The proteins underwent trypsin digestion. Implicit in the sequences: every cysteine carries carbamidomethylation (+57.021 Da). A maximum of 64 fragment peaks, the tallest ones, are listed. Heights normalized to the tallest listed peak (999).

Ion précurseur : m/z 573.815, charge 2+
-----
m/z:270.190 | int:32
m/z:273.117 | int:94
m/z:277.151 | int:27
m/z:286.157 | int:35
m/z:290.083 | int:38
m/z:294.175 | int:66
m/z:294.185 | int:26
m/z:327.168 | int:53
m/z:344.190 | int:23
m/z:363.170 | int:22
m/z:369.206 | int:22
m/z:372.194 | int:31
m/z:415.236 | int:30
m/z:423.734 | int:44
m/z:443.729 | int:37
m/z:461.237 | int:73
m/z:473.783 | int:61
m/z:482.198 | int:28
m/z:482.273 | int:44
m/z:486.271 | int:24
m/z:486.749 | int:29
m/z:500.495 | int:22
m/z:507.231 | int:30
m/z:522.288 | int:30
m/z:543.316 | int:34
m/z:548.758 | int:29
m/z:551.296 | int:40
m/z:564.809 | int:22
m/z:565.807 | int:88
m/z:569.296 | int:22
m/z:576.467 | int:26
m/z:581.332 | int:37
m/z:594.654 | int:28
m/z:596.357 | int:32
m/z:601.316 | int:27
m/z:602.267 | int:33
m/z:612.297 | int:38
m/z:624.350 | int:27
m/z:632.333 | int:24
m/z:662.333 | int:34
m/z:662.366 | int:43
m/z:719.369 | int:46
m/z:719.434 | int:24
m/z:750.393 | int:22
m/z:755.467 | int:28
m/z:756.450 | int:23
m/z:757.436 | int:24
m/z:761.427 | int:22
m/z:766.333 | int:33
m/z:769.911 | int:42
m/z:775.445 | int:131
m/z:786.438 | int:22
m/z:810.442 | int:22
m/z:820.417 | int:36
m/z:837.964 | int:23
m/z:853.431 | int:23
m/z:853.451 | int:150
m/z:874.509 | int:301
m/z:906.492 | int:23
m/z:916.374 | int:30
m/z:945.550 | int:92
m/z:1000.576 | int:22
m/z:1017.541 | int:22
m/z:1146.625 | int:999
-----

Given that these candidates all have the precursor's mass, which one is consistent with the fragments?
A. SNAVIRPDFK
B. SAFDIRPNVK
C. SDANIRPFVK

A.

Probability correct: 99%
Ion assignments: 273.117 (b3) | 277.151 (y2-NH3) | 294.185 (y2) | 344.190 (a4) | 372.194 (b4) | 482.273 (internal IRPD) | 564.809 (p-H2O++) | 624.350 (b6-NH3) | 662.366 (y5) | 757.436 (y6-H2O) | 775.445 (y6) | 853.451 (b8) | 874.509 (y7) | 945.550 (y8) | 1146.625 (p)